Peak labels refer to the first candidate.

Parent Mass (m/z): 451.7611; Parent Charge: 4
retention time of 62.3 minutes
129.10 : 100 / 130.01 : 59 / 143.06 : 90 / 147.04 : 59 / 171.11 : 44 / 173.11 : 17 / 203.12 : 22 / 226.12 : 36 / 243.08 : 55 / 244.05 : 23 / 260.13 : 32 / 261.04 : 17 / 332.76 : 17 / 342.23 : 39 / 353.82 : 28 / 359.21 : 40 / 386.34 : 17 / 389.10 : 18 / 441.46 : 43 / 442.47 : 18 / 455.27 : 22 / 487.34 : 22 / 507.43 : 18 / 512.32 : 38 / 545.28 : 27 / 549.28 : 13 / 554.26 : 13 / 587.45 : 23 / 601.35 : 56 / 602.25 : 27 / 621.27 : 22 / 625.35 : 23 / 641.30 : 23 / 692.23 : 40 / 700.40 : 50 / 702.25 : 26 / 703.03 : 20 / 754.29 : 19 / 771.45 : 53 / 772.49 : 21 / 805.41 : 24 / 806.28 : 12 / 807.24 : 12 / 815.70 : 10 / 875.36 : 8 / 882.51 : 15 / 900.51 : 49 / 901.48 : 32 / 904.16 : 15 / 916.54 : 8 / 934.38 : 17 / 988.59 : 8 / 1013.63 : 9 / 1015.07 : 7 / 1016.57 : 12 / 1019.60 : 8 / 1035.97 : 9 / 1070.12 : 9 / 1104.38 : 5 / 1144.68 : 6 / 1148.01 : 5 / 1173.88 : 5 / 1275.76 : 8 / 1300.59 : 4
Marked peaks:
y(1) +K	147.04
y(2) +I	260.13
y(3) +V	359.21
y(4) +K	487.34
y(5) +N	601.35
y(6) +V	700.40
y(7) +A	771.45
y(7)^2+	386.34
y(8) +E	900.51
y(9) +L	1013.63
y(9)^2+	507.43
y(11) +DF	1275.76
y(12)^2+ +K	702.25
y(14)^3+ +TE	545.28
b(2) +VA	171.11
b(10)	1104.38
y(1)-H2O	129.10
y(2)-NH3	243.08
y(3)-NH3	342.23
y(8)-H2O	882.51
b(12)-NH3	1300.59
a(2)	143.06
y(7) 13C	772.49
y(8) 13C	901.48
Leading candidate: VATEKDFLEAVNKVIK
Confidence: 99%
Competing matches: none
Modifications: none
Formula: C82H138N20O25
Error: +0.6 ppm
Intensity explained: 54%
Bonds covered: 12 of 15
Measured neutral mass: 1803.015 Da
Order taken from the database: V1-A2, T3-E4, D6-F7

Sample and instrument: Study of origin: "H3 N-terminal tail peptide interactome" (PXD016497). The specimen is from Xenopus laevis. Recorded for this sample: material: egg extract; extract: biotinylated H3.3 N-terminal tail peptide pull-down, streptavidin beads. The sample was digested using trypsin. Instrument: Orbitrap Fusion (fragmentation by HCD). Expect fragment mass errors of up to 0.5 m/z.